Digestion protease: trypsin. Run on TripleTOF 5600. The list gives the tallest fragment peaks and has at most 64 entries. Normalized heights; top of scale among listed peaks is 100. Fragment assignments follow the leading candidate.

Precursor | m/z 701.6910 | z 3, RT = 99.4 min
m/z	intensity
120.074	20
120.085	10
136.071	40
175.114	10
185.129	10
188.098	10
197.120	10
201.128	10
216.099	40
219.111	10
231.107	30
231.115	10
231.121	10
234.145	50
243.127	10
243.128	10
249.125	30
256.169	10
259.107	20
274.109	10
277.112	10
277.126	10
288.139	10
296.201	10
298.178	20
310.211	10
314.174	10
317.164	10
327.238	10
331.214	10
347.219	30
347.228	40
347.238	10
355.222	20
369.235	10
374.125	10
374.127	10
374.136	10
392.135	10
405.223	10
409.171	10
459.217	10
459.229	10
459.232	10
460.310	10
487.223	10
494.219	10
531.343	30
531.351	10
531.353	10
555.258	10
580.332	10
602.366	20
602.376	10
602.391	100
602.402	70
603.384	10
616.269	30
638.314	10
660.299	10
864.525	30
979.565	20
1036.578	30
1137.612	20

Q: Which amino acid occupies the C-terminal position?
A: K, that is, lysine.

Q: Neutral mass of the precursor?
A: The value is 2102.051 Da, the product of (m/z − 1.00728) and 3.

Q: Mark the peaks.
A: y2 +SK = 234.145, y3 +L = 347.228, y4 +I = 460.310, y5 +A = 531.351, y6 +A = 602.391, y8 +YV = 864.525, y9 +D = 979.565, y10 +G = 1036.578, y11 +T = 1137.612, b2-18 = 259.107, b3-18 = 374.136, b4-18 = 487.223, b5-18 = 616.269, a2 = 249.125, internal-LEA = 314.174

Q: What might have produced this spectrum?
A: EFDLEAFNTGDYVAAILSK
Conf.: near certain, 99%

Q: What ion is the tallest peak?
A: Ion y6 is the peak at m/z 602.391: the last 6 residues (AAILSK), charge 1+.

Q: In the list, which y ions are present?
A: y2, y3, y4, y5, y6, y8, y9, y10 and y11.

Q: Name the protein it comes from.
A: Alpha-1,4 glucan phosphorylase (CHLRE_12g552200v5, A8IYK1), residues 421 to 439 (shared; other genes: 1).

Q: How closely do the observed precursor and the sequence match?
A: The error is +14.4 ppm, given a calculated m/z of 701.6809.